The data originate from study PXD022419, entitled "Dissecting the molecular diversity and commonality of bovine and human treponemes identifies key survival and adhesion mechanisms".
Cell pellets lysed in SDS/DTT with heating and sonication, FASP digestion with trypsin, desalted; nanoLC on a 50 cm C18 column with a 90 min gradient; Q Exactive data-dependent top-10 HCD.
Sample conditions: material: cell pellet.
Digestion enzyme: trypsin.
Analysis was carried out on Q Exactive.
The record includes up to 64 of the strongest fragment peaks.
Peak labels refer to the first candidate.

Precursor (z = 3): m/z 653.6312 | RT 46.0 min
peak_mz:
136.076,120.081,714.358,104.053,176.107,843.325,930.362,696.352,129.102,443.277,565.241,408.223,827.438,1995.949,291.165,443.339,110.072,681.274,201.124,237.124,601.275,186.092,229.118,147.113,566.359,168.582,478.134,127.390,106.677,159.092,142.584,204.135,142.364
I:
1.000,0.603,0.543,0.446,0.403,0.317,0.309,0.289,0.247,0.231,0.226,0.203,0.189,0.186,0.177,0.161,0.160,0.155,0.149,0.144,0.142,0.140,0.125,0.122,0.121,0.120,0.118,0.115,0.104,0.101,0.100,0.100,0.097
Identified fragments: y1 147.11; y2 204.14; y3 291.17; y5 565.24; y7 843.33; y8 930.36; b2 201.12; b7 714.36; b8 827.44; y1-H2O 129.10; b7-H2O 696.35; M immonium 104.05; H immonium 110.07; F immonium 120.08; Y immonium 136.08
Putative peptide: ISHGFTAIAMSYDNC[+57.0215]SGK
Confidence in the match: firm
Lower-ranked matches: n/a
Mods: carbamidomethylation on C15 | Chemical formula: C83H127N23O28S2 | Theoretical neutral mass: 1957.8662 Da | Precursor mass error: +2.8 ppm | Bonds covered: 9 of 17 | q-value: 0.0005 | Precursor neutral mass: 1957.872 Da